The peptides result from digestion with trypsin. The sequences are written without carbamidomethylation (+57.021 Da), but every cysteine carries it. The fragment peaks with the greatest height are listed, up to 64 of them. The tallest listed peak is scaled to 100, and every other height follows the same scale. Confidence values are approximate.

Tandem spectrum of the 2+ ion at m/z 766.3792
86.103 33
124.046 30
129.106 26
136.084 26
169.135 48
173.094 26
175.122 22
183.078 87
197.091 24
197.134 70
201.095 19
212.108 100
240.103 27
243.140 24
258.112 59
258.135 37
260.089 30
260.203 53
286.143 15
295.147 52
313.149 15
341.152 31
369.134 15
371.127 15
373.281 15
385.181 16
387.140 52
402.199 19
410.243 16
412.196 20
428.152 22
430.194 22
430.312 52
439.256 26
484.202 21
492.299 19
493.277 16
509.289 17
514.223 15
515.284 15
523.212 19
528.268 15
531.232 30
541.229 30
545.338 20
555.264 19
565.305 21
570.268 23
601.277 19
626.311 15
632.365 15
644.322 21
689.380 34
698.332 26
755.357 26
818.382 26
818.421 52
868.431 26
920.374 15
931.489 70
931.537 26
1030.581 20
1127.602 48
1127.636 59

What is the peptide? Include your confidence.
{"EAGM(ox)PVIEGSDGLLK": "high"}

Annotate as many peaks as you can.
129.106 [y1-H2O], 173.094 [a2], 183.078 [b2-H2O], 201.095 [b2], 240.103 [b3-H2O], 258.112 [b3], 260.089 [int GSD], 260.203 [y2], 286.143 [int DGL], 341.152 [b4-CH4SO], 373.281 [y3], 387.140 [b4-H2O], 430.312 [y4], 439.256 [int PVIE], 484.202 [b5-H2O], 545.338 [y5], 601.277 [b6], 632.365 [y6], 689.380 [y7], 818.421 [y8], 931.489 [y9], 1030.581 [y10], 1127.636 [y11]

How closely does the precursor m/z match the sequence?
The calculated m/z comes out at 766.3873, for an error of -10.5 ppm.

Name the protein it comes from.
Biotin carboxylase (accC, A0AAN1K069, Helicobacter pylori), residues 139 to 153 (other genes whose proteins hold it: 13).

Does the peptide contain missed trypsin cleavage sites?
No missed cleavages.

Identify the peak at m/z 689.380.
The ion observed at m/z 689.380 is y7. It represents the last 7 residues (GSDGLLK), charge 1+.